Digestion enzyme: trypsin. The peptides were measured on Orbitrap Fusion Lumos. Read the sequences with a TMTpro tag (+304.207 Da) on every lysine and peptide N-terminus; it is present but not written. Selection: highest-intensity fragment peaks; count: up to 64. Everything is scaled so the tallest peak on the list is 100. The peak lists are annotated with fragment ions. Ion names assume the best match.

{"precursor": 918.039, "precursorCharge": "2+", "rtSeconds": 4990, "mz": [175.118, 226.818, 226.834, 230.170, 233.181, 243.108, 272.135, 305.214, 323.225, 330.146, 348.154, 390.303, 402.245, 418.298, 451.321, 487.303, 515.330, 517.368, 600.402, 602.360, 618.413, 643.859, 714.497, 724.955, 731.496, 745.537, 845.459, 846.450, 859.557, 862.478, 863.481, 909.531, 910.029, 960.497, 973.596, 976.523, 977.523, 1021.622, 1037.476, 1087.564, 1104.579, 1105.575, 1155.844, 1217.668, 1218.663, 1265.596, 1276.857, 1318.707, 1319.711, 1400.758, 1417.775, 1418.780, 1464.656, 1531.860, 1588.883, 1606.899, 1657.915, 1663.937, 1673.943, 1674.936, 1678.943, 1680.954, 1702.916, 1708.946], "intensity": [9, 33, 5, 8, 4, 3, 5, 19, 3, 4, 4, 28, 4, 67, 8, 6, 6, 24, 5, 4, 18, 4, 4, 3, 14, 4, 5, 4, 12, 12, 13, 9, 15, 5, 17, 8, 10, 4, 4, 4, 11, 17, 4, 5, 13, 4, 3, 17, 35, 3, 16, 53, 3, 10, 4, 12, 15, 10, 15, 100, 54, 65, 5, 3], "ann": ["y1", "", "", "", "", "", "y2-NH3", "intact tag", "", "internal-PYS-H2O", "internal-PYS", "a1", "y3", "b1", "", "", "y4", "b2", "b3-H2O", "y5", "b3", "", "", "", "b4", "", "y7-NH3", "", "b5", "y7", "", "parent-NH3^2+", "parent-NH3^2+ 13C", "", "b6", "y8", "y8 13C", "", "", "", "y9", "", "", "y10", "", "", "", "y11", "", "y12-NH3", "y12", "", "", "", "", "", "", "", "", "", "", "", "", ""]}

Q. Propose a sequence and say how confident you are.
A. IVTIQNPYSLLNR - very high

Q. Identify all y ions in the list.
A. y1, y3, y4, y5, y7, y8, y9, y10, y11 and y12.